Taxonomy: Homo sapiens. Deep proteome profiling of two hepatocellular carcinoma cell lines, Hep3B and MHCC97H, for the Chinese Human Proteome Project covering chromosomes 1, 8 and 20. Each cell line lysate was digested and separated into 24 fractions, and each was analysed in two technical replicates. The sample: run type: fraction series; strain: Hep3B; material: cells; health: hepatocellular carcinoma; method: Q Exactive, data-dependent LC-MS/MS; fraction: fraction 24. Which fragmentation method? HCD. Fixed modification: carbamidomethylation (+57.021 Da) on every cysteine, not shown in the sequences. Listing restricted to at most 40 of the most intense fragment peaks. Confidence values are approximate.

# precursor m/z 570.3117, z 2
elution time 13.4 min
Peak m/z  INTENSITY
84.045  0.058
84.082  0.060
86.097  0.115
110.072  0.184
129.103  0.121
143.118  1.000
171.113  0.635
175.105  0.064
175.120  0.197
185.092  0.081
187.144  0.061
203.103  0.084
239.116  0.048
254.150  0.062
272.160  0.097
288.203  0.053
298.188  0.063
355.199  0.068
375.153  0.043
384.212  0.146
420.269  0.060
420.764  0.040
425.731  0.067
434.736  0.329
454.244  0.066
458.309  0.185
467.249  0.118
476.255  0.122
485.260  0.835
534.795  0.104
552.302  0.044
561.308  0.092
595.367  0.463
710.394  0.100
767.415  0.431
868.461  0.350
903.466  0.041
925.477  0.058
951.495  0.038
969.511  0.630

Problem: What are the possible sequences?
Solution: AVTTGDHGIIR - very strong

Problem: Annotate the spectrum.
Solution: 143.118 a2 | 485.260 y9^2 | 171.113 b2 | 969.511 y9 | 595.367 y5 | 767.415 y7 | 868.461 y8 | 434.736 y8^2 | 175.120 y1 | 458.309 y4 | 110.072 imm H | 384.212 y7^2 | 476.255 y9-18^2 | 86.097 imm L/I | 534.795 y10^2 | 710.394 y6 | 272.160 b3 | 561.308 prec-18^2 | 203.103 int(TT) | 185.092 int(TT-18) | 355.199 b4-18 | 425.731 y8-18^2 | 298.188 y5^2 | 254.150 b3-18 | 288.203 y2 | 375.153 int(TTGD) | 951.495 y9-18

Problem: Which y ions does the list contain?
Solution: y1, y2, y4, y5, y6, y7, y8, y9 and y10.

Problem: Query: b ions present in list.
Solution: b2 and b3.

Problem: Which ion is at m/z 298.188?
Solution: Assignment for m/z 298.188: y5^2, i.e. the last 5 residues (HGIIR), charge 2+.